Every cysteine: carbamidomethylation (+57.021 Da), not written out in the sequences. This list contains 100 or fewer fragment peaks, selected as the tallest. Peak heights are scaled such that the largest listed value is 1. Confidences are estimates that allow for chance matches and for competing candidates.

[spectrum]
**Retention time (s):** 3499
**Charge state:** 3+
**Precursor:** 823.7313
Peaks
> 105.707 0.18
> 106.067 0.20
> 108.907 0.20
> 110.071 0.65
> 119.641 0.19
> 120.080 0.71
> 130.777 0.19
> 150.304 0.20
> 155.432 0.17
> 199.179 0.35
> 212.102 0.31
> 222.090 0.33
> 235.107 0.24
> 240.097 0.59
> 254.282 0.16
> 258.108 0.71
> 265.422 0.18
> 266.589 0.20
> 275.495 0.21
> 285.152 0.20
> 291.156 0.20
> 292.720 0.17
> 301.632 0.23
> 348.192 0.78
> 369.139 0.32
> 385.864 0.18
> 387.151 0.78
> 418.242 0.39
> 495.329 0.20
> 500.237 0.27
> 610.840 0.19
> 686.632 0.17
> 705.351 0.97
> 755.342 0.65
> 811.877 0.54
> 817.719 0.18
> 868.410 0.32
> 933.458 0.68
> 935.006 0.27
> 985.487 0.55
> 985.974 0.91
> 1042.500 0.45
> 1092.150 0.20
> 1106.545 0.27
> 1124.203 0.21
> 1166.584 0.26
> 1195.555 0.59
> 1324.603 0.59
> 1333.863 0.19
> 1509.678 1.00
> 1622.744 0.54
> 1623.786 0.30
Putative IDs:
1. (ac)-NTEISFILGQEFDEVTADDRK [99%]
Mods: acetylation on the N-terminus
Monoisotopic mass: 2468.1707 Da
From protein: Fatty acid-binding protein, adipocyte (FABP4, P15090)
Order not fixed by the main ion series: N1-T2, S5-I7, G9-Q10, F12-D13, E14-V15, T16-D18, D19-K21
Peaks accounted for:
120.08,imm F
235.11,int. SF
240.10,b2-H2O
258.11,b2
348.19,int. ISF
369.14,b3-H2O
387.15,b3
418.24,y3
500.24,b4
705.35,y6
755.34,y13++
811.88,y14++
817.72,precursor-H2O+++
933.46,y8
985.49,y17++
1106.55,y19++
1195.56,y10
1324.60,y11
1509.68,y13
1622.74,y14

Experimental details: Sample origin: Homo sapiens. Enzyme: trypsin. Peptide fragmentation: HCD.